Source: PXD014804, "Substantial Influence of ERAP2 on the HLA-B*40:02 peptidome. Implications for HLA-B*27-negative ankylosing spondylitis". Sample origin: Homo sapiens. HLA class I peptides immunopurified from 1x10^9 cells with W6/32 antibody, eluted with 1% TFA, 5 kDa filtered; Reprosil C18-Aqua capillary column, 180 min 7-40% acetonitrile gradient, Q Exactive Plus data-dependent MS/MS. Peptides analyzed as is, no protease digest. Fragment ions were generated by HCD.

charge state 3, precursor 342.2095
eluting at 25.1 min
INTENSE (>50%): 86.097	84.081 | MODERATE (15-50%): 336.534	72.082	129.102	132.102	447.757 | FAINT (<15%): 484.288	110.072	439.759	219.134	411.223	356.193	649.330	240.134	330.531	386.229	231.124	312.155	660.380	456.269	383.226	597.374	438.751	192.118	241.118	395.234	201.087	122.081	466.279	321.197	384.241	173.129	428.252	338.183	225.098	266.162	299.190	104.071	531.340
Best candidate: KEAVIKHSL
Conf.: fairly confident
Competing matches: KELGIKHSL [doubtful]
Modifications: none | Elemental formula: C46H81N13O13 | Matched intensity: 76% | Protein match: Pumilio homolog 3 (PUM3, Q15397) | Location: 319-327 | Taxon: Homo sapiens | Observed mass: 1023.607 Da | Order taken from the database: K1-E2, A3-V4
Fragment matches under the best match: y1+ at 132.102 | y2+ at 219.134 | y3+ at 356.193 | y4+ at 484.288 | y5+ at 597.374 | y5++ at 299.190 | y7++ at 384.241 | b4+ at 428.252 | y3-H2O+ at 338.183 | y4-H2O+ at 466.279 | y8-H2O++ at 439.759 | b2-H2O+ at 240.134 | b2-NH3+ at 241.118 | b3-NH3+ at 312.155 | b4-NH3+ at 411.223 | b7-NH3++ at 395.234 | b8-NH3++ at 438.751 | parent-NH3+++ at 336.534 | internal-EA at 201.087 | internal-HS at 225.098 | internal-KH at 266.162 | Imm-V at 72.082 | Imm-K-NH3 at 84.081 | Imm-L/I at 86.097 | Imm-H at 110.072